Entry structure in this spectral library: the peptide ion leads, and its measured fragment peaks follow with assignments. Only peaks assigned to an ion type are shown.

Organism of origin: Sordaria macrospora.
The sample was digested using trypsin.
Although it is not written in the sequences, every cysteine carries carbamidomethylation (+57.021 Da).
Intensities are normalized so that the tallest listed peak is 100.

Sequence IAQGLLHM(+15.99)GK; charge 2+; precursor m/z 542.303
  pic 84.081 / 13 immonium K-NH3
  pic 86.097 / 100 immonium L/I
  pic 101.071 / 49 immonium Q
  pic 110.072 / 9 immonium H
  pic 129.102 / 15 y1-H2O
  pic 147.113 / 5 y1
  pic 157.134 / 46 a2
  pic 185.128 / 42 b2
  pic 186.088 / 3 internal-QG
  pic 200.103 / 15 internal-AQ
  pic 204.135 / 7 y2
  pic 257.125 / 8 internal-AQG
  pic 285.102 / 2 internal-HM(+15.99)
  pic 287.171 / 5 y3-CH4SO
  pic 299.170 / 6 internal-QGL
  pic 313.186 / 9 b3
  pic 342.211 / 4 a4
  pic 351.170 / 24 y3
  pic 370.208 / 9 b4
  pic 386.210 / 4 y7++
  pic 421.255 / 4 internal-GLLH
  pic 424.229 / 12 y4-CH4SO
  pic 441.729 / 38 y8-NH3++
  pic 450.241 / 10 y8++
  pic 453.758 / 7 y9-CH4SO++
  pic 455.295 / 4 a5
  pic 470.216 / 2 y4-H2O
  pic 483.290 / 4 b5
  pic 485.761 / 27 y9++
  pic 488.228 / 36 y4
  pic 510.301 / 8 parent-CH4SO++
  pic 537.314 / 11 y5-CH4SO
  pic 601.311 / 28 y5
  pic 707.421 / 38 y7-CH4SO
  pic 714.397 / 11 y6
  pic 771.418 / 72 y7
  pic 835.482 / 9 y8-CH4SO
  pic 882.449 / 21 y8-NH3
  pic 899.469 / 11 y8
  pic 970.515 / 18 y9
Estimated confidence: confident